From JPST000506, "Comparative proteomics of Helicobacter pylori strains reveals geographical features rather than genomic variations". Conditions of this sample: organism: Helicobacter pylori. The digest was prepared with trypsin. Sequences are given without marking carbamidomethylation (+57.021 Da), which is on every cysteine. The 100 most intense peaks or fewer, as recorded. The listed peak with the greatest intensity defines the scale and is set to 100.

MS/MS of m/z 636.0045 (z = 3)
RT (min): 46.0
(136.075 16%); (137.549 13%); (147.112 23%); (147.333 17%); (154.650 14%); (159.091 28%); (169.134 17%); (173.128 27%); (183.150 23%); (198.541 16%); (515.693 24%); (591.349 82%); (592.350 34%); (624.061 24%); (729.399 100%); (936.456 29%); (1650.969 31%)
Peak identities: 147.11 (y1); 591.35 (y5); 936.46 (y8); 729.40 (b6); 592.35 (y5 13C)
Sequence: KLQDMILQDTEPLFSK
Conf.: 0.90
Lower-ranked matches: none found
PTMs: none
Formula: C85H140N20O27S
Precursor error: -0.0 ppm
Explained intensity: 52%
Bonds covered: 4 of 15
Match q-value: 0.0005
Measured neutral mass: 1904.992 Da
Residues whose order the peaks leave open: K1-I6, L7-Q8, D9-E11, P12-S15